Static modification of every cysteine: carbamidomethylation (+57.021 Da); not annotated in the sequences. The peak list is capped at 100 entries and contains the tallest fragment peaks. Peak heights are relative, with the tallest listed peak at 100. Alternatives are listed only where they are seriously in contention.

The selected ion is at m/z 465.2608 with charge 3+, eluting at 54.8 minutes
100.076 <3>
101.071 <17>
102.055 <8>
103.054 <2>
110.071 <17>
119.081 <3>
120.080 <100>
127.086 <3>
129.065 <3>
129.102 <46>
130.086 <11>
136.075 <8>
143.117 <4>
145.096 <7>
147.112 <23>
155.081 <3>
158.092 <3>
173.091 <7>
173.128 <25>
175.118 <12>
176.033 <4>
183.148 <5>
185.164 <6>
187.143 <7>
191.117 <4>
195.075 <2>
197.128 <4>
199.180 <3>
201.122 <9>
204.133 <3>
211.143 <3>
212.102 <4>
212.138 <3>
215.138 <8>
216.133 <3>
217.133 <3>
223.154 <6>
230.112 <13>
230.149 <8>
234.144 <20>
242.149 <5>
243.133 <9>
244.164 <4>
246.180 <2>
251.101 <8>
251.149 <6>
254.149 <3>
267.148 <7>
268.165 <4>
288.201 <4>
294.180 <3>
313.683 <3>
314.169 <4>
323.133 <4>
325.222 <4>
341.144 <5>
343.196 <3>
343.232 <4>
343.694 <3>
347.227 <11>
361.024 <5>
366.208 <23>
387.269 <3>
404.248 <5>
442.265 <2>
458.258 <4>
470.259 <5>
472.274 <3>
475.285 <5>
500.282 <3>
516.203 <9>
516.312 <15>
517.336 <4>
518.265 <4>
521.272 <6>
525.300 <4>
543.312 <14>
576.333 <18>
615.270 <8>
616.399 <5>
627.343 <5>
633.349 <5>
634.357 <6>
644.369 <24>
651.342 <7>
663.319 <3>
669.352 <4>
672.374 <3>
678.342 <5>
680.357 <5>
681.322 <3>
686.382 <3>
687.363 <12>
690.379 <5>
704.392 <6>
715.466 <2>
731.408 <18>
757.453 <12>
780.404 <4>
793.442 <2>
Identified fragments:
| m/z | ion |
|---|---|
| 147.112 | y1 +K |
| 234.144 | y2 +S |
| 347.227 | y3 +I |
| 475.285 | y4 +Q |
| 576.333 | y5 +T |
| 704.392 | y6 +Q |
| 230.149 | b2 +TK |
| 343.232 | b3 +I |
| 472.274 | b4 +E |
| 543.312 | b5 +A |
| 690.379 | b6 +F |
| 129.102 | y1-H2O |
| 130.086 | y1-NH3 |
| 216.133 | y2-H2O |
| 458.258 | y4-NH3 |
| 686.382 | y6-H2O |
| 687.363 | y6-NH3 |
| 343.694 | y6-H2O++ |
| 212.138 | b2-H2O |
| 325.222 | b3-H2O |
| 525.300 | b5-H2O |
| 672.374 | b6-H2O |
| 314.169 | int IEA |
| 343.196 | int TQI |
| 442.265 | int KIEA |
| 101.071 | imm. Q |
| 102.055 | imm. E |
| 120.080 | imm. F |
Best hit: TKIEAFQTQISK (near certain, 99%)
PTMs: none
Molecular formula: C62H104N16O20
Mass error: -0.5 ppm
Share of listed intensity explained: 44%
Bonds covered: 10 of 11
Protein: Proteasome activator complex subunit 1 (PSME1, A0A671VJV3)
Species: Sparus aurata
Measured neutral mass: 1392.761 Da
Order not shown by the fragments: T1-K2

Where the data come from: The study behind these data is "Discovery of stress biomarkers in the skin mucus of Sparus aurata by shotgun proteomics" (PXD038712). Taxonomy: Sparus aurata. Conditions of this sample: material: skin mucus; treatment: hypoxia. Proteolytic enzyme: trypsin. Instrument for these spectra: Q Exactive.